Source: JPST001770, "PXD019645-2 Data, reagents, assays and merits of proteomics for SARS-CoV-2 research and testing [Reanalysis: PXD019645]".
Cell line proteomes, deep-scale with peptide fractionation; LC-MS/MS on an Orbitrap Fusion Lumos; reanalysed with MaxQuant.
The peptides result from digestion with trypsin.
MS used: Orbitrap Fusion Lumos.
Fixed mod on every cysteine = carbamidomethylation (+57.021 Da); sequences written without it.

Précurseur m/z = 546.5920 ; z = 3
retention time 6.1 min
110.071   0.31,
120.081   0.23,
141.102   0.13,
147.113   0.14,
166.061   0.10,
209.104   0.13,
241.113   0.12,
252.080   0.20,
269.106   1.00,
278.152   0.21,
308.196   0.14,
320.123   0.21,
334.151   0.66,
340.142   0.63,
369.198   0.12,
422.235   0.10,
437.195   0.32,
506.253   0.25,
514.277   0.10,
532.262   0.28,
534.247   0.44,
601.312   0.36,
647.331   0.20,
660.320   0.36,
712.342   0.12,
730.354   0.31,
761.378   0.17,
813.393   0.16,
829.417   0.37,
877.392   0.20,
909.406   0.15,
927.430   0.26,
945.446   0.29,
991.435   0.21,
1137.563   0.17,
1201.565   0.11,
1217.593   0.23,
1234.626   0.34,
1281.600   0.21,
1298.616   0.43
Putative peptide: MHAPPINM[+15.9949]ESVHMK (0.99)
Modifications: oxidation on M8; Mass error: +1.1 ppm; Intensity explained: 68%; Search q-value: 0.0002; Order not shown by the fragments: M1-H2, V11-H12
Marked peaks:
- y1, 147.113
- y2, 278.152
- y4, 514.277
- y5, 601.312
- y6, 730.354
- y7, 877.392
- y8, 991.435
- y10, 1201.565
- y11, 1298.616
- b2, 269.106
- b3, 340.142
- b4, 437.195
- b5, 534.247
- b6, 647.331
- b7, 761.378
- y6-H2O, 712.342
- y7-CH4SO, 813.393
- y8-CH4SO, 927.430
- y10-CH4SO, 1137.563
- y11-CH4SO, 1234.626
- y11-NH3, 1281.600
- a2, 241.113
- a5, 506.253
- internal HA, 209.104
- internal PPI, 308.196
- internal PPIN, 422.235
- imm(H), 110.071
Probable second peptide in the scan: FDGLQYGHR, charge 2, m/z 546.76; its peaks: b3 320.123, y3 369.198, y4 532.262, y5 660.320, y8 945.446